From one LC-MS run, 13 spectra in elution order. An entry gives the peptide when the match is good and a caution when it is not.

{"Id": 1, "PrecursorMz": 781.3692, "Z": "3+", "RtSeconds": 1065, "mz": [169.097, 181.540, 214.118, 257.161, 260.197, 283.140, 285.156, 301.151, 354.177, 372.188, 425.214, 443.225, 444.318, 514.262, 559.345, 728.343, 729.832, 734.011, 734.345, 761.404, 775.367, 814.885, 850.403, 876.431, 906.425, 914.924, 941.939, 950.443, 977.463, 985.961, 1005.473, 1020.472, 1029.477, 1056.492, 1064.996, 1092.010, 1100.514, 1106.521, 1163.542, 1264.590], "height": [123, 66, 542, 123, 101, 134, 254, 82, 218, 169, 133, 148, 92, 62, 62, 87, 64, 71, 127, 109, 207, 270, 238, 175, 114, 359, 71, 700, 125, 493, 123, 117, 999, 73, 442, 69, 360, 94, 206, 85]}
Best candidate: not identified

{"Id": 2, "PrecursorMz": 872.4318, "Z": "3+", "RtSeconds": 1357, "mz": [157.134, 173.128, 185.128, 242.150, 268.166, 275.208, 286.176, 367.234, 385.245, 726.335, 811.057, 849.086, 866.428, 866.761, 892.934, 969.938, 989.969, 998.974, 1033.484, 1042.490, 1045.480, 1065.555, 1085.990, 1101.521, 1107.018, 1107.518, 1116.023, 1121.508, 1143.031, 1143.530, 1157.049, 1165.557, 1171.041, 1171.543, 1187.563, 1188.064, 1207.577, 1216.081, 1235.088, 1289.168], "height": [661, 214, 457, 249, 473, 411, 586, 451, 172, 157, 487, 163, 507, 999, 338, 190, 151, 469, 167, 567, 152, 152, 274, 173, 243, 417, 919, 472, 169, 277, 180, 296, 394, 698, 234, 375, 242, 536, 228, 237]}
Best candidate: AITVFSPDGHLFQVEYAQEAVKK plus a calcium ion in place of two protons (+37.947 Da), site not determined - 90%
Fragment ions: 275.208 is y2, 1065.555 is y9, 998.974 is y17++, 1042.490 is y18++, 1116.023 is y19++, 1165.557 is y20++, 1216.081 is y21++, 811.057 is y21+++, 185.128 is b2, 286.176 is b3, 385.245 is b4, 726.335 is b13++, 1085.990 is b19++, 1121.508 is b20++, 1171.041 is b21++, 1235.088 is b22++, 989.969 is y17-H2O++, 1033.484 is y18-H2O++, 1107.018 is y19-H2O++, 1107.518 is y19-NH3++, 1157.049 is y20-NH3++, 1207.577 is y21-NH3++, 268.166 is b3-H2O, 367.234 is b4-H2O, 157.134 is a2, 866.428 is precursor-H2O+++, 866.761 is precursor-NH3+++, 1171.543 is b21++ isotope

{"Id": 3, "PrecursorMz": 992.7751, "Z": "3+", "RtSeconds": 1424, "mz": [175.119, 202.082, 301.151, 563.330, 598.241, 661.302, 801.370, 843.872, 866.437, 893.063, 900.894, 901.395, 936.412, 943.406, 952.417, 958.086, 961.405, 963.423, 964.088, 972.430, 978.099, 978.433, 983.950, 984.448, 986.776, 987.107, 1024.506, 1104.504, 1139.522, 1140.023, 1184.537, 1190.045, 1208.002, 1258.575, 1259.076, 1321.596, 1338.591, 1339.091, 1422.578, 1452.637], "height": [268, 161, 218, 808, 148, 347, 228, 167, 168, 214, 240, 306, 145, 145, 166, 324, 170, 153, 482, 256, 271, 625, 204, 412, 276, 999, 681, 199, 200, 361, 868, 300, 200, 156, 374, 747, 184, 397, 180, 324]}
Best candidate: unidentified

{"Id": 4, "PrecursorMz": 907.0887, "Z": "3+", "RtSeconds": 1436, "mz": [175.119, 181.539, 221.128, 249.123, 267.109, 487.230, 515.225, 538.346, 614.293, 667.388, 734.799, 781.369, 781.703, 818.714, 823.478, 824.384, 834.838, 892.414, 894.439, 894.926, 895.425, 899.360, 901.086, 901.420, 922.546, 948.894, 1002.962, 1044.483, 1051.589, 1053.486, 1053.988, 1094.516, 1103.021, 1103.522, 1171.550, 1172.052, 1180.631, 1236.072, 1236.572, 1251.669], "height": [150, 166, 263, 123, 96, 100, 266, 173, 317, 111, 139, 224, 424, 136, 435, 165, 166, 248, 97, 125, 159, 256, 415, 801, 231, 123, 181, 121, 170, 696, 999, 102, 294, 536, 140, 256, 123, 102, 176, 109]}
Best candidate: TFEHVTSEIGAEEAEEVGVEHLLR plus a calcium ion in place of two protons (+37.947 Da), site not determined - 90%
Protein: 26S proteasome non-ATPase regulatory subunit 7 (PSMD7, P51665)
Fragment ions: 175.119 is y1, 538.346 is y4, 667.388 is y5, 823.478 is y7, 922.546 is y8, 1051.589 is y9, 1180.631 is y10, 1251.669 is y11, 894.926 is y16++, 1002.962 is y18++, 1053.486 is y19++, 1103.021 is y20++, 1171.550 is y21++, 781.369 is y21+++, 1236.072 is y22++, 824.384 is y22+++, 249.123 is b2, 515.225 is b4, 614.293 is b5, 734.799 is b13++, 834.838 is b15++, 899.360 is b16++, 948.894 is b17++, 1094.516 is y20-NH3++, 221.128 is a2, 487.230 is a4, 901.086 is precursor-H2O+++, 901.420 is precursor-NH3+++, 267.109 is int. EH, 781.703 is y21+++ isotope, 895.425 is y16++ isotope, 1053.988 is y19++ isotope, 1103.522 is y20++ isotope, 1172.052 is y21++ isotope, 1236.572 is y22++ isotope

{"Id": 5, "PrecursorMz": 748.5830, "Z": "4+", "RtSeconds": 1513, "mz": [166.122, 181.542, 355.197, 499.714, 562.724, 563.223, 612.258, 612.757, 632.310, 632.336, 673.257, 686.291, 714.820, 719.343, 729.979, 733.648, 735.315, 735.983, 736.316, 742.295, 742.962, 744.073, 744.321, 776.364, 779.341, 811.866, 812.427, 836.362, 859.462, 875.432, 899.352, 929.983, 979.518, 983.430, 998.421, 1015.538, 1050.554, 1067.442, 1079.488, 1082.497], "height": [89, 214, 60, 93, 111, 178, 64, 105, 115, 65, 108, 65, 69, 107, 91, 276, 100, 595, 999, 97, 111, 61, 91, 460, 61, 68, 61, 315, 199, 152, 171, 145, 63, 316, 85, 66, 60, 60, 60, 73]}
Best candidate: FSHDADPEVSYNSIFAMGM[Oxidation]VGSGTNNAR selected as M+1 - 80% / FSHDADPEVSYNSIFAM[Oxidation]GMVGSGTNNAR selected as M+1 - 5%
The peaks do not settle the modification site.
Protein: 26S proteasome non-ATPase regulatory subunit 2 (PSMD2, Q13200)
Fragment ions (best match): 632.310 is y6, 719.343 is y7, 776.364 is y8, 875.432 is y9, 1079.488 is y11, 714.820 is y14++, 673.257 is b6, 899.352 is b8, 998.421 is b9, 499.714 is b9++, 1067.442 is b10-H2O, 744.073 is precursor-NH3++++, 744.321 is precursor-NH3++++ isotope

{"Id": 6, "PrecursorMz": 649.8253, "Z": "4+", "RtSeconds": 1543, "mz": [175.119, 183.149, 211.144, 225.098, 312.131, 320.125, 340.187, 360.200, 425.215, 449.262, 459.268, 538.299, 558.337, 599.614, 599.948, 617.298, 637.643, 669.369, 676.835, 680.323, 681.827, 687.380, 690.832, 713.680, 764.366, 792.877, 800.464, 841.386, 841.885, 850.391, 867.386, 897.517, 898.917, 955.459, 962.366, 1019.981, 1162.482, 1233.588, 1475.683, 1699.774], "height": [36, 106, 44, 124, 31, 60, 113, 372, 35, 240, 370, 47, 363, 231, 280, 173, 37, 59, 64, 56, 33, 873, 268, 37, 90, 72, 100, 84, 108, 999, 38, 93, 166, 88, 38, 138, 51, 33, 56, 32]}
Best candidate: SHSLISIHDNEFFGDPIEVVGQR - 99%
Error: +0.1 ppm
Protein: Ubiquitin-protein ligase E3C (UBE3C, Q15386)
Fragment ions: 175.119 is y1, 360.200 is y3, 459.268 is y4, 558.337 is y5, 687.380 is y6, 800.464 is y7, 897.517 is y8, 449.262 is y8++, 225.098 is b2, 312.131 is b3, 425.215 is b4, 538.299 is b5, 1233.588 is b11, 617.298 is b11++, 690.832 is b12++, 764.366 is b13++, 792.877 is b14++, 1699.774 is b15, 850.391 is b15++, 898.917 is b16++, 599.614 is b16+++, 955.459 is b17++, 1019.981 is b18++, 680.323 is b18+++, 669.369 is y6-H2O, 681.827 is b12-H2O++, 841.386 is b15-H2O++, 841.885 is b15-NH3++, 183.149 is int. PI-CO, 211.144 is int. PI, 320.125 is int. FGD, 340.187 is int. PIE, 599.948 is b16+++ isotope

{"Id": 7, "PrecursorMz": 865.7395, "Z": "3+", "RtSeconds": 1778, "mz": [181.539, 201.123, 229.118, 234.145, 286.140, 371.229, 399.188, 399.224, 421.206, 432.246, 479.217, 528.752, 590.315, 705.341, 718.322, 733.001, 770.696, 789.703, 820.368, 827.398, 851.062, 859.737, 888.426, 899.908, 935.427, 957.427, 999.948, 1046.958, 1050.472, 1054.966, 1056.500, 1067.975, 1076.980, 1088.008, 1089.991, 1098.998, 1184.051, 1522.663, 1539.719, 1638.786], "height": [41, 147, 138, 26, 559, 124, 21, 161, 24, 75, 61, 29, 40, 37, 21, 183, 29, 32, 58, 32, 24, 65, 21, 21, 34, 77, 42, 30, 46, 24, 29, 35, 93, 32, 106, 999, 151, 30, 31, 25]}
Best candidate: no peptide assigned

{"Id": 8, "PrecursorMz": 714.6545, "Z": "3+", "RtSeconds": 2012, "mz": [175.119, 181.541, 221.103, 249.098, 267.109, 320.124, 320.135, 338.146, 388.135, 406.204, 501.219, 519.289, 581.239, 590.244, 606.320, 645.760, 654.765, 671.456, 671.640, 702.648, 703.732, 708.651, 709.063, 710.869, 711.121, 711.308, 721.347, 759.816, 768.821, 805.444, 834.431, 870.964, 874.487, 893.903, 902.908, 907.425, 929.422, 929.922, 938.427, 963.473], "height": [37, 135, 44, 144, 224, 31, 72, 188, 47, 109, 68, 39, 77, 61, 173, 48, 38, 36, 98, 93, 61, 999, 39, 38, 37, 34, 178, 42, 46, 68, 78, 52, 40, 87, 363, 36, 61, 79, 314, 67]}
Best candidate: EHAPSIIFMDEIDSIGSSR with a calcium ion in place of two protons (+37.947 Da); the site is not settled - 90%
Protein: 26S proteasome regulatory subunit 8 (PSMC5, P62195)
Fragment ions: 175.119 is y1, 406.204 is y4, 519.289 is y5, 606.320 is y6, 721.347 is y7, 834.431 is y8, 963.473 is y9, 902.908 is y16++, 938.427 is y17++, 671.640 is y18+++, 267.109 is b2, 338.146 is b3, 590.244 is b10++, 654.765 is b11++, 711.308 is b12++, 768.821 is b13++, 893.903 is y16-H2O++, 929.422 is y17-H2O++, 249.098 is b2-H2O, 320.135 is b3-H2O, 581.239 is b10-H2O++, 645.760 is b11-H2O++, 759.816 is b13-H2O++, 708.651 is precursor-H2O+++, 929.922 is y17-H2O++ isotope

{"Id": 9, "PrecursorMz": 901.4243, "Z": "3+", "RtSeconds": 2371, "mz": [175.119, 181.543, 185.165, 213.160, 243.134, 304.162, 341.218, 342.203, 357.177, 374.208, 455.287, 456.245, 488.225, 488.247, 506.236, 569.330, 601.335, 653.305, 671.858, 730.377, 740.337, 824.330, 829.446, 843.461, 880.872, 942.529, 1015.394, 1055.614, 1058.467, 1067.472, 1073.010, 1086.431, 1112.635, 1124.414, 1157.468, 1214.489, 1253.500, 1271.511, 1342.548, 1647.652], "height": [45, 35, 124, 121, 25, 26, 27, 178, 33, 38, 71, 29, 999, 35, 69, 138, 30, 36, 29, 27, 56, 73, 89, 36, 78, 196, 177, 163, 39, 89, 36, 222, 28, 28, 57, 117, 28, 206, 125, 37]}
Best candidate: VIEINPYLLGTM[Oxidation]AGGAADC[Carbamidomethyl]SFW[Oxidation]ER - 90%
Error: -0.2 ppm
Protein: Proteasome subunit beta type-5 (PSMB5, P28074)
Fragment ions: 175.119 is y1, 304.162 is y2, 506.236 is y3, 653.305 is y4, 740.337 is y5, 1015.394 is y7, 1086.431 is y8, 1157.468 is y9, 1214.489 is y10, 1271.511 is y11, 1342.548 is y12, 1647.652 is y15, 824.330 is y15++, 880.872 is y16++, 1067.472 is y19++, 213.160 is b2, 342.203 is b3, 455.287 is b4, 569.330 is b5, 829.446 is b7, 942.529 is b8, 1055.614 is b9, 1112.635 is b10, 488.225 is y3-H2O, 1253.500 is y11-H2O, 1058.467 is y19-H2O++, 185.165 is a2, 243.134 is int. IE, 357.177 is int. EIN, 374.208 is int. PYL, 488.247 is int. INPY

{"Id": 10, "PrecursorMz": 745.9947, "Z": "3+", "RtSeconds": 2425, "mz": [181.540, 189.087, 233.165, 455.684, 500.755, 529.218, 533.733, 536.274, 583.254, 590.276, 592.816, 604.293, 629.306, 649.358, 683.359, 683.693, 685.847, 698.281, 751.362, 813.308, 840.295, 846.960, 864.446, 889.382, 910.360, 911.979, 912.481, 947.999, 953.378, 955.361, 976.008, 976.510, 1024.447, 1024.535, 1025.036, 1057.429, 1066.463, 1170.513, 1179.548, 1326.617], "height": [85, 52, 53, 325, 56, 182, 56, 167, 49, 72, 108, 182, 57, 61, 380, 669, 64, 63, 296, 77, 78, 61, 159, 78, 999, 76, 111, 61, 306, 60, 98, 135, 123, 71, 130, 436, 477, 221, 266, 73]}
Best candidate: TSGNVEDDLIIFPDDC[Carbamidomethyl]EFK + a sodium ion in place of a proton (+21.982 Da) (site open) - 90%
Protein: Proteasomal ubiquitin receptor ADRM1 (ADRM1, Q16186)
Fragment ions: 583.254 is y4, 698.281 is y5, 813.308 is y6, 910.360 is y7, 455.684 is y7++, 1057.429 is y8, 529.218 is y8++, 1170.513 is y9, 889.382 is y14++, 1024.447 is y17++, 189.087 is b2, 840.295 is b8, 953.378 is b9, 1066.463 is b10, 1179.548 is b11, 1326.617 is b12

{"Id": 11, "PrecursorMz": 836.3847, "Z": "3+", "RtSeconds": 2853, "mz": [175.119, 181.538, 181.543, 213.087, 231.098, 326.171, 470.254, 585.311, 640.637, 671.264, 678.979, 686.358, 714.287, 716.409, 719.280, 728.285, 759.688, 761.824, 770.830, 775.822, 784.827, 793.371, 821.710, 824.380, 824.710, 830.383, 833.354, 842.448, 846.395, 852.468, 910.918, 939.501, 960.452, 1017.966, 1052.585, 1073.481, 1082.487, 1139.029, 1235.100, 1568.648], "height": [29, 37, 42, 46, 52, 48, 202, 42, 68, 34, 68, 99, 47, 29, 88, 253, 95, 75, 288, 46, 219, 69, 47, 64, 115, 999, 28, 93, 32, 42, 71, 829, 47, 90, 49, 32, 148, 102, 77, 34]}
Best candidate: ETIEDVEEMLNNLPGVTSVHSR plus a calcium ion in place of two protons (+37.947 Da), site not determined - 90%
Protein: 26S proteasome non-ATPase regulatory subunit 13 (PSMD13, Q9UNM6)
Fragment ions: 175.119 is y1, 585.311 is y5, 686.358 is y6, 842.448 is y8, 939.501 is y9, 470.254 is y9++, 1052.585 is y10, 846.395 is y15++, 910.918 is y16++, 960.452 is y17++, 1017.966 is y18++, 1082.487 is y19++, 1139.029 is y20++, 759.688 is y20+++, 793.371 is y21+++, 231.098 is b2, 1568.648 is b13, 1073.481 is y19-H2O++, 213.087 is b2-H2O, 326.171 is b3-H2O, 830.383 is precursor-H2O+++

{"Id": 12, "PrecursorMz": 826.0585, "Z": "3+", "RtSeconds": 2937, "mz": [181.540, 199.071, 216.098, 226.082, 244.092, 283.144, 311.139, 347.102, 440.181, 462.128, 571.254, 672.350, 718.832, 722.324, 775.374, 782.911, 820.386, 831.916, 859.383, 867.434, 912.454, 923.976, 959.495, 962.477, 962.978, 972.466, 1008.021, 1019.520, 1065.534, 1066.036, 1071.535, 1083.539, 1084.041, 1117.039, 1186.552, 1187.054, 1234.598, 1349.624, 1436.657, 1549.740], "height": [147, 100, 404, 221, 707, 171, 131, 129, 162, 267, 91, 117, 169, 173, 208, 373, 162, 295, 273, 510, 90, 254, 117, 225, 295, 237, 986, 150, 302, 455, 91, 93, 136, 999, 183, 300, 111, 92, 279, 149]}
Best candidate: NECDPALALLSDYVLHNSNTMR - 99%
Error: +0.6 ppm
Protein: 26S proteasome non-ATPase regulatory subunit 2 (PSMD2, Q13200)
Fragment ions: 722.324 is y6, 859.383 is y7, 972.466 is y8, 1071.535 is y9, 1234.598 is y10, 1349.624 is y11, 1436.657 is y12, 718.832 is y12++, 1549.740 is y13, 775.374 is y13++, 831.916 is y14++, 867.434 is y15++, 923.976 is y16++, 959.495 is y17++, 1008.021 is y18++, 1065.534 is y19++, 1117.039 is y20++, 244.092 is b2, 347.102 is b3, 462.128 is b4, 226.082 is b2-H2O, 216.098 is a2, 820.386 is precursor-NH3+++, 1066.036 is y19++ isotope

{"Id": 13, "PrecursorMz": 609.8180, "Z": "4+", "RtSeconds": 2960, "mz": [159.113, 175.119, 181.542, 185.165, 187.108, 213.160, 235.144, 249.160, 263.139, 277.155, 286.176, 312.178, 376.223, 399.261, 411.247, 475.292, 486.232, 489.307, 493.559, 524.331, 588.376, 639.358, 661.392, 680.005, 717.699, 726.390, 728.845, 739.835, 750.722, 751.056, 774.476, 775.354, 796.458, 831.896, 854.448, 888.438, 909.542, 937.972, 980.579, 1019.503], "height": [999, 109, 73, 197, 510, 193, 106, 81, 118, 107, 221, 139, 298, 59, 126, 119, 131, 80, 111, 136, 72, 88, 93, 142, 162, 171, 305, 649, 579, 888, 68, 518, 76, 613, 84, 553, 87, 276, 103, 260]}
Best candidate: SVVLYVILAPFDNEQSDLVHR and a sodium ion in place of a proton (+21.982 Da), position not fixed by the fragments - 90%
Protein: 26S proteasome non-ATPase regulatory subunit 12 (PSMD12, O00232)
Fragment ions: 175.119 is y1, 312.178 is y2, 411.247 is y3, 524.331 is y4, 639.358 is y5, 726.390 is y6, 854.448 is y7, 739.835 is y12++, 493.559 is y12+++, 775.354 is y13++, 831.896 is y14++, 888.438 is y15++, 937.972 is y16++, 1019.503 is y17++, 680.005 is y17+++, 717.699 is y18+++, 750.722 is y19+++, 187.108 is b2, 286.176 is b3, 399.261 is b4, 661.392 is b6, 774.476 is b7, 159.113 is a2, 185.165 is int. VL-CO, 213.160 is int. VL, 235.144 is int. YV-CO, 249.160 is int. LY-CO, 263.139 is int. YV, 277.155 is int. LY, 376.223 is int. VLY, 475.292 is int. VVLY, 489.307 is int. LYVI, 751.056 is y19+++ isotope

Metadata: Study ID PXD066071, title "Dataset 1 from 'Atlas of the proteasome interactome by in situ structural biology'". Sample: Homo sapiens. Conditions of this sample: treatment: in situ SDA crosslinking with UV; fraction: SEC fraction 6. Proteolysis was carried out with trypsin. Mass spectrometer used: Orbitrap Eclipse.